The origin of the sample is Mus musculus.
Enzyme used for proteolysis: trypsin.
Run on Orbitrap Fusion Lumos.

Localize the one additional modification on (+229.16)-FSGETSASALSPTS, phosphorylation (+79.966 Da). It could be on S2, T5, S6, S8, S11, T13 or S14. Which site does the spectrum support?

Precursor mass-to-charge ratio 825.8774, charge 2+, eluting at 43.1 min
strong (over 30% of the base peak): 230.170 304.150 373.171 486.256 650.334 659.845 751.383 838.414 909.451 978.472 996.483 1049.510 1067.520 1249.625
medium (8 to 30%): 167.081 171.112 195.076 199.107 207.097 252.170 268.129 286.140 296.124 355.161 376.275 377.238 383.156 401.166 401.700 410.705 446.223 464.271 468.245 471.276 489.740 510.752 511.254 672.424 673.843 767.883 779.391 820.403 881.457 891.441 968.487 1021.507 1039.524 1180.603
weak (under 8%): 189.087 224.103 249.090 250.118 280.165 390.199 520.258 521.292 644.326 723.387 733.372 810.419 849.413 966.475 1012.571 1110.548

Judged by y2 at 207.097 and y3 at 304.150, the fit is to S11 and not to T13. b8 at 996.483, b9 at 1067.520 and b10 at 1180.603 will fit S11 but will not fit S8. A modification at S11 accounts for y2 at 207.097 and y3 at 304.150, whereas one at S14 does not. S11 bears the modification, and the peptide is (+229.16)-FSGETSASALS(+79.97)PTS.

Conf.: very high
Assignments: y2 +TS at 207.097, y3 +P at 304.150, b1 +(+229.16)-F at 377.238, b2 +S at 464.271, b3 +G at 521.292, b4 +E at 650.334, b5 +T at 751.383, b6 +S at 838.414, b7 +A at 909.451, b8 +S at 996.483, b9 +A at 1067.520, b10 +L at 1180.603, y2-H2O at 189.087, y3-H2O at 286.140, y4-H3PO4 at 373.171, y5-H3PO4 at 486.256, y7-H3PO4 at 644.326, b5-H2O at 733.372, b6-H2O at 820.403, b7-H2O at 891.441, b8-H2O at 978.472, b9-H2O at 1049.510, b11-H3PO4 at 1249.625, a5 at 723.387, a6 at 810.419, a7 at 881.457, a8 at 968.487, a9 at 1039.524, PT-CO internal at 171.112, PT internal at 199.107, intact tag at 230.170